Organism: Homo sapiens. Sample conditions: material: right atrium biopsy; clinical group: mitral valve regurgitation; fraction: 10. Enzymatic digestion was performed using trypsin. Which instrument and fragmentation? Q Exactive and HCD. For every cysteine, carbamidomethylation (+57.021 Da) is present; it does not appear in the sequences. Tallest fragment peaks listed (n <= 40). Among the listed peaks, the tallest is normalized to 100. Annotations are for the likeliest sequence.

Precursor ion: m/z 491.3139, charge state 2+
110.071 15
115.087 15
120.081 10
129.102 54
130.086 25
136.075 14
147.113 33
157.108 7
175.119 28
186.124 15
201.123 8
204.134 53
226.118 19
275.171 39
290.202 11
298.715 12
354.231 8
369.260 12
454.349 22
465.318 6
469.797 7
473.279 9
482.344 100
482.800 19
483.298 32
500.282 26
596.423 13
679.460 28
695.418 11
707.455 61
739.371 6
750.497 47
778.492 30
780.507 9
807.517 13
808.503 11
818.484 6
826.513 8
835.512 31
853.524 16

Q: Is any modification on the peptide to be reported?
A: No, none.

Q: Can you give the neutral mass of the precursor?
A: 980.613 Da, obtained as 2 × (m/z − 1.00728).

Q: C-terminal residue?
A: The residue is lysine (K).

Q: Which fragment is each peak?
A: 147.113 is y(1); 204.134 is y(2); 275.171 is y(3); 500.282 is y(5); 369.260 is b(3); 482.344 is b(4); 290.202 is b(5)^2; 707.455 is b(6); 354.231 is b(6)^2; 778.492 is b(7); 835.512 is b(8); 129.102 is y(1)-18; 130.086 is y(1)-17; 186.124 is y(2)-18; 465.318 is b(4)-17; 818.484 is b(8)-17; 454.349 is a(4); 679.460 is a(6); 750.497 is a(7); 807.517 is a(8); 482.800 is precursor-17^2; 226.118 is PQ internal

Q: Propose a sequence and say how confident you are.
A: RLVLPQAGK - 99%

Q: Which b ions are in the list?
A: b3, b4, b5, b6, b7 and b8.

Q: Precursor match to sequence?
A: The theoretical value, m/z 491.3138, yields a relative error of +0.2 ppm.

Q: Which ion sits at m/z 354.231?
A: Identity of m/z 354.231: b(6)^2 - the first 6 residues (RLVLPQ), charge 2+.

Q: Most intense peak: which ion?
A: That's b(4) at m/z 482.344, in other words the first 4 residues (RLVL), charge 1+.